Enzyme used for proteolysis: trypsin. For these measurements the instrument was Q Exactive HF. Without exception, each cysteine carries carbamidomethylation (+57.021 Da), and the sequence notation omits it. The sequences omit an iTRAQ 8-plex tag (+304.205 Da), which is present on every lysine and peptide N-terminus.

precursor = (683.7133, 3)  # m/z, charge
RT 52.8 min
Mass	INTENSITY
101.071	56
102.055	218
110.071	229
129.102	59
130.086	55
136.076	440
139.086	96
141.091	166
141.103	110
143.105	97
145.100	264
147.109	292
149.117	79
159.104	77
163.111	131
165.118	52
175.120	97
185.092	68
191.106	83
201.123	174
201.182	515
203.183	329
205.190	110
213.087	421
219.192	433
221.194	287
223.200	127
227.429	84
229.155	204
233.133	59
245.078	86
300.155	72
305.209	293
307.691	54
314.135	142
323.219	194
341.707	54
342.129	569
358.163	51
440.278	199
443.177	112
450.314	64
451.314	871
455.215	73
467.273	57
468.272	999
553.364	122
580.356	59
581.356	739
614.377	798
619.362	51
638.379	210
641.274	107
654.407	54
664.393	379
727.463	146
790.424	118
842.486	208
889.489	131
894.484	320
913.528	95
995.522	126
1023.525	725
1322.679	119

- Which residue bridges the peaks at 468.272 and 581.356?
  Gap of 113.084 observed, consistent with residue mass 113.084 for leucine or isoleucine (L/I).

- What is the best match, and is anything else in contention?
  YITPDELADLYK
Probability: 0.99

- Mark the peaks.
  451.314 is y1 +K, 614.377 is y2 +Y, 307.691 is y2²⁺, 727.463 is y3 +L, 842.486 is y4 +D, 913.528 is y5 +A, 468.272 is b1 +Y, 581.356 is b2 +I, 894.484 is b5 +TPD, 1023.525 is b6 +E, 1322.679 is b9 +LAD, 664.393 is b3-H2O, 440.278 is a1, 553.364 is a2, 654.407 is a3, 995.522 is a6, 185.092 is int. PD-CO, 213.087 is int. PD, 300.155 is int. LAD, 314.135 is int. TPD, 342.129 is int. PDE, 443.177 is int. TPDE, 641.274 is int. PDELAD, 102.055 is imm E, 136.076 is imm Y, 305.209 is intact tag

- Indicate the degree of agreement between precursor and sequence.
  The theoretical value, m/z 683.7170, yields a relative error of -5.4 ppm.

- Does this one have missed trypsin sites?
  Zero missed sites.

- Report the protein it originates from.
  phosphopyruvate hydratase (A0A8C2RIZ0), residues 336 to 347 (other genes whose proteins hold it: 8).